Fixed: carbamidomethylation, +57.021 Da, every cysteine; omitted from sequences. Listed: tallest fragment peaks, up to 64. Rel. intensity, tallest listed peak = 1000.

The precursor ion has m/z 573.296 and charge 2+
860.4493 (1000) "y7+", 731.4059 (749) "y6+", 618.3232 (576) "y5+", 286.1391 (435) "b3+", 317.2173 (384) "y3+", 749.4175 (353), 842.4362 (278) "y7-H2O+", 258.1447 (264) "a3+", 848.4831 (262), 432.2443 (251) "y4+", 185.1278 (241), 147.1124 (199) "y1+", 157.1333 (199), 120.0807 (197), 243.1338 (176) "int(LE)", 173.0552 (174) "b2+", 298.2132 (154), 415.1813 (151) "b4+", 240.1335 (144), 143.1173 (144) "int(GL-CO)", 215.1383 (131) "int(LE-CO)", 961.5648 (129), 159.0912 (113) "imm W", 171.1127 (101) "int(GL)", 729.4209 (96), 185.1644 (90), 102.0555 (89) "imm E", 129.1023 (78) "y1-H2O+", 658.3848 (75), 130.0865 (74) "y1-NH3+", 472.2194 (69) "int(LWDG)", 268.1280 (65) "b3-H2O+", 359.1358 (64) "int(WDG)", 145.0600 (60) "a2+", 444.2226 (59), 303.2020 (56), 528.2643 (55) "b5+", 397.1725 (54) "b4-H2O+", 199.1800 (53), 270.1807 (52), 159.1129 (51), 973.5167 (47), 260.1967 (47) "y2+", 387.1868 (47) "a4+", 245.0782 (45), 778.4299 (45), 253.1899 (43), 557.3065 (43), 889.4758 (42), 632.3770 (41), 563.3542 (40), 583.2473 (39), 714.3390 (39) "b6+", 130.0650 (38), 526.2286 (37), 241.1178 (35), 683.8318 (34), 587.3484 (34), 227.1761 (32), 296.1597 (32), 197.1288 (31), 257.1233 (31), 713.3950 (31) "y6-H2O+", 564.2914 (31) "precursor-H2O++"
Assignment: DGLELWDGIK (confident)
Calculated monoisotopic mass: 1144.5764 Da
Explained intensity: 67%
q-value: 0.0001
Source protein: Lipoxygenase (AXG93_4776s1460, A0A176VTP0)
Neutral mass: 1144.577 Da
Order not shown by the fragments: D1-G2
Apparently also in the isolation window: ALIVGEFIGVK, 2+, precursor 573.35. Ions: 185.1278 is b2+, 298.2132 is b3+, 303.2020 is y3+, 563.3542 is y5+, 749.4175 is y7+, 848.4831 is y8+, 961.5648 is y9+

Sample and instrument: Sample organism: Marchantia polymorpha. Recorded for this sample: run type: fraction series; material: thallus with rhizoids; pooled conditions: Tak-1, Tak-2, Mpfer-1, Mpmri-1; extract: strong cation exchange fractionation; fraction: SCX fraction 6. The enzyme used for digestion was trypsin. Acquired on Q Exactive Plus with HCD.